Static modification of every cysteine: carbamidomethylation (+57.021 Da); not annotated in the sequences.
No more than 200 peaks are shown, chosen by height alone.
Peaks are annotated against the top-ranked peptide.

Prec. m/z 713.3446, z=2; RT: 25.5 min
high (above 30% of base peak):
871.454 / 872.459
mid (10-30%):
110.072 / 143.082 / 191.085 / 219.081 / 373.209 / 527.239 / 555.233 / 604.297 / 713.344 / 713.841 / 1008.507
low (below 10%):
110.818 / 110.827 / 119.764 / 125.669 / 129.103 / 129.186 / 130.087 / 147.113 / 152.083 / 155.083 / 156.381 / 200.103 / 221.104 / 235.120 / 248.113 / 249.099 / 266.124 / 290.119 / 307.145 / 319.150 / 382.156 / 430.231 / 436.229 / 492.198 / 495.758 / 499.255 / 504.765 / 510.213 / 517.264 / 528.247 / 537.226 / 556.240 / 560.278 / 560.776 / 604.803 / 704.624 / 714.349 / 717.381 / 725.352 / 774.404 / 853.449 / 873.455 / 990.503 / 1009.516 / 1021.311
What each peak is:
147.113 → y(1)
373.209 → y(3)
430.231 → y(4)
517.264 → y(5)
604.297 → y(6)
717.381 → y(7)
774.404 → y(8)
871.454 → y(9)
436.229 → y(9) 2+
1008.507 → y(10)
504.765 → y(10) 2+
219.081 → b(2)
290.119 → b(3)
555.233 → b(5)
527.239 → b(11) 2+
129.103 → y(1)-H2O
130.087 → y(1)-NH3
499.255 → y(5)-H2O
853.449 → y(9)-H2O
990.503 → y(10)-H2O
495.758 → y(10)-H2O 2+
560.278 → y(11)-NH3 2+
537.226 → b(5)-H2O
191.085 → a(2)
713.344 → prec 2+
155.083 → internal PG
200.103 → internal AQ
235.120 → internal HP
266.124 → internal QH
110.072 → Imm-H
556.240 → b(5) isotope
560.776 → y(11)-NH3 2+ isotope
713.841 → prec 2+ isotope
714.349 → prec 2+ 2nd isotope
872.459 → y(9) isotope
873.455 → y(9) 2nd isotope
1009.516 → y(10) isotope
Peptide: SMAQHPGLSSGPEK (firm)
Calculated mass: 1424.6718 Da
Error: +2.0 ppm
Matched intensity: 88%
Precursor neutral mass: 1424.675 Da
Residues whose order the peaks leave open: S1-M2, P12-E13

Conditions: The sample under study is from Homo sapiens. Fragmentation by HCD.